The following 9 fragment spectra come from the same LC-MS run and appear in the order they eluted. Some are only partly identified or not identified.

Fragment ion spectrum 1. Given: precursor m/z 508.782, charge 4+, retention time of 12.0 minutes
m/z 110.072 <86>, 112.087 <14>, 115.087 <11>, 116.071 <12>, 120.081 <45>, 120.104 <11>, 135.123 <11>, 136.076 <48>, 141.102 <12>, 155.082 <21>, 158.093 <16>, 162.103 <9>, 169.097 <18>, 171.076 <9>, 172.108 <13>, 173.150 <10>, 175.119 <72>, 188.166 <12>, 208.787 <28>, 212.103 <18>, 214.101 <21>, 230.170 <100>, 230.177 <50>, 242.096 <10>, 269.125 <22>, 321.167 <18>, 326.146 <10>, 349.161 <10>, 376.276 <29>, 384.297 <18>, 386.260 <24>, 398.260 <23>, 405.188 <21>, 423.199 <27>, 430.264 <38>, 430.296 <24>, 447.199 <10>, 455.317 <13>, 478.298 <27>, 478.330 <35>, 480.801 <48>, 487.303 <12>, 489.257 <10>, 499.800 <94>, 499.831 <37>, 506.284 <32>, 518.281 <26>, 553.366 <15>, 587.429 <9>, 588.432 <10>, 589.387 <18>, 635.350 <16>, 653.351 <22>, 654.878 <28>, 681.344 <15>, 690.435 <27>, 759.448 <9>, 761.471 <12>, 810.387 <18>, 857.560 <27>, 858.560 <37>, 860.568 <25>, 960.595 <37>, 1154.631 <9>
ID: unknown

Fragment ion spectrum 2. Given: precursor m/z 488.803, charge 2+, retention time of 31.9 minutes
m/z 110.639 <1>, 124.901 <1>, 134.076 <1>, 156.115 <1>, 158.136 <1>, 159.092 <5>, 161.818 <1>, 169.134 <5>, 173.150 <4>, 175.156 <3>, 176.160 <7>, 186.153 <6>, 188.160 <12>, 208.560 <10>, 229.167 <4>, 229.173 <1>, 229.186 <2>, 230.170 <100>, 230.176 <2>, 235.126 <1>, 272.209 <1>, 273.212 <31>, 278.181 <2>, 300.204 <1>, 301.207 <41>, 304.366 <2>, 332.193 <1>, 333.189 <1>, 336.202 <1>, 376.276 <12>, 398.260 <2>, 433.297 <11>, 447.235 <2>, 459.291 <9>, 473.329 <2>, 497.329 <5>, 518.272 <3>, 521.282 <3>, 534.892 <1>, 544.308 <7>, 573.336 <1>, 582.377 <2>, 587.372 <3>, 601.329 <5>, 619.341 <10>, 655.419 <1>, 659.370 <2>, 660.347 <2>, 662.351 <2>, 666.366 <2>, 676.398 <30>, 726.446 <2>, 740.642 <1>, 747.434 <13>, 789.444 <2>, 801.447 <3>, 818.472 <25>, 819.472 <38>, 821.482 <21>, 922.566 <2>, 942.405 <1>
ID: unknown

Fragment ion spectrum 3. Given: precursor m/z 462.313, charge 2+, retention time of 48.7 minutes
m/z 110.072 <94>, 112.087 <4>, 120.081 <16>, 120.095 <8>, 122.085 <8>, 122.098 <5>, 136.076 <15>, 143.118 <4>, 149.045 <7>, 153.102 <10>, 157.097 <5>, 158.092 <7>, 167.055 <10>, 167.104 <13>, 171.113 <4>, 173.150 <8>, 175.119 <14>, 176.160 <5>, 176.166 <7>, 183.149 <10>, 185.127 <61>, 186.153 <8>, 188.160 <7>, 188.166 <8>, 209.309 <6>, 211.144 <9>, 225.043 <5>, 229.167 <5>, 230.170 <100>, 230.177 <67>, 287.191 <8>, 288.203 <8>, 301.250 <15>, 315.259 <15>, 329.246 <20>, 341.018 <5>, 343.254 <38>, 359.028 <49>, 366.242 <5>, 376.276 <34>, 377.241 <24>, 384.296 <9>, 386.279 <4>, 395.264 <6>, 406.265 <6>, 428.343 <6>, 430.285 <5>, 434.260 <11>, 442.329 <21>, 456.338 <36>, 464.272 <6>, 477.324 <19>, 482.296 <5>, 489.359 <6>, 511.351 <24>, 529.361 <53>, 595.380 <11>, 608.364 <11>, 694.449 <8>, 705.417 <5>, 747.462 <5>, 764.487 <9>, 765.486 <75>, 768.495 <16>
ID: none found

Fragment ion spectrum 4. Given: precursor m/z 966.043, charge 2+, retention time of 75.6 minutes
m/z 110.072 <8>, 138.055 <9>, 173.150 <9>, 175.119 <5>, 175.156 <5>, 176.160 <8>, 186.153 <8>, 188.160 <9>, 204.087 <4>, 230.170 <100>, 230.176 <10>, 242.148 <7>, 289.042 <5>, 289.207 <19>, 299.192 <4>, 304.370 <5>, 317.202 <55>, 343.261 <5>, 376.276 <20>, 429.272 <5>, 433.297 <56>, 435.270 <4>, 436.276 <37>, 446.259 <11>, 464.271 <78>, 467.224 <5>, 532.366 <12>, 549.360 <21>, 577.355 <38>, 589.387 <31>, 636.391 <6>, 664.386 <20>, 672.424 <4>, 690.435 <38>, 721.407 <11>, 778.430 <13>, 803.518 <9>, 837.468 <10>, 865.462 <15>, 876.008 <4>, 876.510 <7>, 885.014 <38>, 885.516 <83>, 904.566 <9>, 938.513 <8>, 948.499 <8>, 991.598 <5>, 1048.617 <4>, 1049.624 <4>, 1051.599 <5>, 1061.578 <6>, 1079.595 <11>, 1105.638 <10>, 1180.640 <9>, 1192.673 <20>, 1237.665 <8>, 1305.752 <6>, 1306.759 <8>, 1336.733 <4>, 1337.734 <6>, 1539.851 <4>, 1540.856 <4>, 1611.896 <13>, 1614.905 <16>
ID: no peptide assigned

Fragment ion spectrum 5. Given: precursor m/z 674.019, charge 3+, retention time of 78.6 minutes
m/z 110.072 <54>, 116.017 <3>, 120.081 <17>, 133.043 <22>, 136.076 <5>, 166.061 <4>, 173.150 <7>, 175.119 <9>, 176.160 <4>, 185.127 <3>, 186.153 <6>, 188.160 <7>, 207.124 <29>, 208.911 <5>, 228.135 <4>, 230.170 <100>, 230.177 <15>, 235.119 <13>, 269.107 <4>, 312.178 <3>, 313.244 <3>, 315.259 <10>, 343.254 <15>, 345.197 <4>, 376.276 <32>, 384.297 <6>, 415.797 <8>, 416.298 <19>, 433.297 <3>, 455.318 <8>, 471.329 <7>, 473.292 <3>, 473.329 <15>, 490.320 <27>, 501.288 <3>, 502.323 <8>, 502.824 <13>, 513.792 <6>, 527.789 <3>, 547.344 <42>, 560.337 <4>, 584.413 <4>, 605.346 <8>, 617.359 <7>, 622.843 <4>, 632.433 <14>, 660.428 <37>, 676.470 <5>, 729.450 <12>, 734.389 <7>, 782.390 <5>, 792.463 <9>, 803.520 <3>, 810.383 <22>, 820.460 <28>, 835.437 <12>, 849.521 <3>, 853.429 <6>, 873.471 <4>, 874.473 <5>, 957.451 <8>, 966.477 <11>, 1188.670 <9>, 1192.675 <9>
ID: none found

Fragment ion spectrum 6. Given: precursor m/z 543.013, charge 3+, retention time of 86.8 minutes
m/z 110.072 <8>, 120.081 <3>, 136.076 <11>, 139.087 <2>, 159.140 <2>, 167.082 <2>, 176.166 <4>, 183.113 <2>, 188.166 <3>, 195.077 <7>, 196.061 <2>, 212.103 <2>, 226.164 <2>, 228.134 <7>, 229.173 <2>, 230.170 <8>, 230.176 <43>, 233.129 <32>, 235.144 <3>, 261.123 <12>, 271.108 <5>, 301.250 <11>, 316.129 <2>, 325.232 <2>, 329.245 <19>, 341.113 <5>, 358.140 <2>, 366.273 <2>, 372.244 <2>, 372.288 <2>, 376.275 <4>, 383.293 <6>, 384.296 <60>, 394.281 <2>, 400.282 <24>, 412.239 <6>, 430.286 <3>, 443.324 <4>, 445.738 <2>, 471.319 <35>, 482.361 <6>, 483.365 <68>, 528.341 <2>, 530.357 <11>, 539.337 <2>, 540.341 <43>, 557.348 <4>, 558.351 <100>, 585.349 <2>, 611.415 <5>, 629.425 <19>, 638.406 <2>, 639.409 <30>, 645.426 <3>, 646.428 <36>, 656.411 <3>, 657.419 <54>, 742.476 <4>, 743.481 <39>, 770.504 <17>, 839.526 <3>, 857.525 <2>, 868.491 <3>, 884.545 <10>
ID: unassigned

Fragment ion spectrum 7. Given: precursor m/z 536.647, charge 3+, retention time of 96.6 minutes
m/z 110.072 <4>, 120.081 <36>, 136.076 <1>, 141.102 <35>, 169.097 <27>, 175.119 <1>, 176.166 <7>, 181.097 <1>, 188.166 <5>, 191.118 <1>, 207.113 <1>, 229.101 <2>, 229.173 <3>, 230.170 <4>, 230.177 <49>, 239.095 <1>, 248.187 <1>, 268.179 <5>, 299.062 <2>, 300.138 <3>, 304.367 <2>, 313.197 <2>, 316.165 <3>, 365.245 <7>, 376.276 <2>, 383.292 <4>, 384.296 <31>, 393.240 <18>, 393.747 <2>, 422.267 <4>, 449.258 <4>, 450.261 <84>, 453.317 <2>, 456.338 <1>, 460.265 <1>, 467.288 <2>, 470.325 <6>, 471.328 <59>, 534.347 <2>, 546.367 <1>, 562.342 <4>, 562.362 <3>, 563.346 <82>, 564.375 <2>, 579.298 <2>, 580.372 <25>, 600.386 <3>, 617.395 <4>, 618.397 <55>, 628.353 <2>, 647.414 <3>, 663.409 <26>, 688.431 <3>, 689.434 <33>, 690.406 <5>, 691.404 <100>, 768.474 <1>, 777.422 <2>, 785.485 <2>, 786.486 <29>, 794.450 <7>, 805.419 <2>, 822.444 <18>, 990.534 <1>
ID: no peptide assigned

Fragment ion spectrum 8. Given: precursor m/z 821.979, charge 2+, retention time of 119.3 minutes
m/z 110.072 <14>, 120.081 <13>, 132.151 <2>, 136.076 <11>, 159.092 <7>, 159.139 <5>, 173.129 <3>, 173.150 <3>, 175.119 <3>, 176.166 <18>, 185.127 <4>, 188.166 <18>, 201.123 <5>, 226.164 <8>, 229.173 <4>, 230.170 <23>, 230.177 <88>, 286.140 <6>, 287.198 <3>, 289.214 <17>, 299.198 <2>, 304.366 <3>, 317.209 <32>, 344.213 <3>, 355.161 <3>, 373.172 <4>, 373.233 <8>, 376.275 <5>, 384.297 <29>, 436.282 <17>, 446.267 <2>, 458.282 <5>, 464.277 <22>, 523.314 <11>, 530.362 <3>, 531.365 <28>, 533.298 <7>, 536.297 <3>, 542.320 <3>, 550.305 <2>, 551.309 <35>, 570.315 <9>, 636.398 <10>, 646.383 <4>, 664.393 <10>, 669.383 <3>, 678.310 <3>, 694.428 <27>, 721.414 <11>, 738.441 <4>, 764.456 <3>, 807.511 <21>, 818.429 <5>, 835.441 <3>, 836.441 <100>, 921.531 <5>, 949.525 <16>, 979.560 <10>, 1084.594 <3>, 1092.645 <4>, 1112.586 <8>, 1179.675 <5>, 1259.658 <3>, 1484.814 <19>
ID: no reliable match

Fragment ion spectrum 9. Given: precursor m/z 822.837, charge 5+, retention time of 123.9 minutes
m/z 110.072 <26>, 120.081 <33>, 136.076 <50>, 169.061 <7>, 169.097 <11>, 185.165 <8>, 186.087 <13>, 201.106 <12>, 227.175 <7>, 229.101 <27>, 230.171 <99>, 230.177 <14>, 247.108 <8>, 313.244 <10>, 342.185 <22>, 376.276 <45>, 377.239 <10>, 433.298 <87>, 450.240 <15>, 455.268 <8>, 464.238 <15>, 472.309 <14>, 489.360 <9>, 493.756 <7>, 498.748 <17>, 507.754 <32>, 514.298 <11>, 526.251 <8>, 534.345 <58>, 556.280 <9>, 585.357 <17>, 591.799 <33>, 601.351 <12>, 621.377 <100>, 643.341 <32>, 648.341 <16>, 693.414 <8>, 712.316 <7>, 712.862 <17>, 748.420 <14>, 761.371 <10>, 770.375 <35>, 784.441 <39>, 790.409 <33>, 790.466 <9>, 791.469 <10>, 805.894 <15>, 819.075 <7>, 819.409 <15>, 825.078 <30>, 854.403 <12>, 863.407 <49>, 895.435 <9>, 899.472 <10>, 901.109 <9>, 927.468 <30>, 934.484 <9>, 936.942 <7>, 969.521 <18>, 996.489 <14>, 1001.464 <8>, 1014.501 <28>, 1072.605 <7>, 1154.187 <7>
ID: not identified

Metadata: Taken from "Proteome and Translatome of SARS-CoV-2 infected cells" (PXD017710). The specimen is from Homo sapiens. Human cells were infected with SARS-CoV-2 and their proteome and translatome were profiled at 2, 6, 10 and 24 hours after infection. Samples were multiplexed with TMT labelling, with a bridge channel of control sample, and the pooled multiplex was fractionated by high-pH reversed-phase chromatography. Recorded for this sample: run type: fraction series; material: cells; fraction: 7. Peptides were produced with trypsin as the protease. The spectra come from Q Exactive HF, and fragmentation was by HCD.